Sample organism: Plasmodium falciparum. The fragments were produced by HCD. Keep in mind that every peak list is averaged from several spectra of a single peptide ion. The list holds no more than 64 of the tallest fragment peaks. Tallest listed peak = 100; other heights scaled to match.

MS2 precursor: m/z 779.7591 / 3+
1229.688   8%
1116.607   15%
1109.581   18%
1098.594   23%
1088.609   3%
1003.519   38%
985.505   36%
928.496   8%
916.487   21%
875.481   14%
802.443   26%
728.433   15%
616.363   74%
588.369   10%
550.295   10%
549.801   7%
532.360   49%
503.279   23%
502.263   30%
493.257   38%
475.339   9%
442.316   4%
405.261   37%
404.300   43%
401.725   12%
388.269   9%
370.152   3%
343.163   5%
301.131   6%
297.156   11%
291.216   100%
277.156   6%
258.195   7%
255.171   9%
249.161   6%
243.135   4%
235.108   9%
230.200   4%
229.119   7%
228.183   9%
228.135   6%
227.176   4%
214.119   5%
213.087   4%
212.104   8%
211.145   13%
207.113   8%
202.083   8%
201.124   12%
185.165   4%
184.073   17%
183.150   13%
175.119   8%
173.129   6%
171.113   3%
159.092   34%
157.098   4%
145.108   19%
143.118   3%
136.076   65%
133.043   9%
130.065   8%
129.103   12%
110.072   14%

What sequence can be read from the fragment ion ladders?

For the precursor at m/z 779.7591 in charge state 3+, the neutral mass is 2336.255 Da.

The y ladder begins at 19.018 (water plus a proton) and is read from the C-terminus:
y1 291.216: +272.198 = K(+144.10)
y2 404.300: +113.084 = L/I
y3 475.339: +71.039 = A
y4 532.360: +57.021 = G
Gap from the last y ion to MH+: 1804.90 = a gap that this step does not resolve

b series, N-terminal end first, starting from the mass of a proton (1.007):
b1 258.195: +257.188 = L/I with the terminal +144.10
b3 503.279: +245.084 = a mass that would fit M + N
b4 616.363: +113.084 = L/I
b5 802.443: +186.080 = W
b6 916.487: +114.044 = N
b7 1003.519: +87.032 = S
b8 1116.607: +113.088 = L/I
b9 1229.688: +113.081 = L/I

Between the cleavages of b 1229.688 and y 532.360, by the precursor mass: 576.22 = a gap that this step does not resolve

What the steps support is [+144.1021]-L[245.084]LWNSLL[576.22]GALK[+144.1021]; they leave the rest open. I and L are not distinguished.

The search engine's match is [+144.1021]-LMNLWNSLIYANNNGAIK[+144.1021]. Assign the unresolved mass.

MN accounts for the 245.084 gap (calc. 245.083).
YANNN accounts for the 576.22 gap (calc. 576.229).
The peptide's calculated mass is 2336.255 Da.

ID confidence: 99%
What each peak is: 136.076 imm(Y) | 145.108 whole tag | 159.092 imm(W) | 173.129 int. SL-CO | 184.073 int. NS-H2O | 201.124 int. SL | 202.083 int. NS | 207.113 int. YA-CO | 227.176 int. LI | 228.135 int. NL | 230.200 a1 | 235.108 int. YA | 249.161 int. IY-CO | 258.195 b1 | 277.156 int. IY | 291.216 y1 | 301.131 int. WN | 404.300 y2 | 475.339 y3 | 503.279 b3 | 532.360 y4 | 588.369 a4 | 616.363 b4 | 802.443 b5 | 916.487 b6 | 928.496 y8-NH3 | 985.505 b7-H2O | 1003.519 b7 | 1088.609 a8 | 1098.594 b8-H2O | 1116.607 b8 | 1229.688 b9